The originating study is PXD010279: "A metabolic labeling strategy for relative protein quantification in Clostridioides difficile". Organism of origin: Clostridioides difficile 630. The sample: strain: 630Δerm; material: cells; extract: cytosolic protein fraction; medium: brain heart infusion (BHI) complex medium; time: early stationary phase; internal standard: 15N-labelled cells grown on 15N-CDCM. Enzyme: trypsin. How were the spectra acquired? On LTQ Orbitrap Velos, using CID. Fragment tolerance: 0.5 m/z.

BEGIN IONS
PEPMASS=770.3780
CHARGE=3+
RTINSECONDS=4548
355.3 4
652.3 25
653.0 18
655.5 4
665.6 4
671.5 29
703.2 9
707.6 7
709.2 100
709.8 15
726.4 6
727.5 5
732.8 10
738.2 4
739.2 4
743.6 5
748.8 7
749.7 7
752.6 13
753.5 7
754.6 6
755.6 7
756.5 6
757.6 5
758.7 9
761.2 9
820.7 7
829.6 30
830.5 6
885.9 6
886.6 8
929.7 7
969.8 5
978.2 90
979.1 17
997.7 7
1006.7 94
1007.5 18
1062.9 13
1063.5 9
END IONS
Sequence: LAIGPSIEN(deam)GFYYDIDLDHR (75%)
Labelled peaks: 709.2 (y18+++), 1006.7 (y17++), 978.2 (y16++), 829.6 (y13++), 671.5 (y17+++), 652.3 (b7), 1062.9 (y18++), 732.8 (y19+++), 703.2 (y18-H2O+++), 707.6 (y11++), 929.7 (y15++), 655.5 (y5), 355.3 (b4)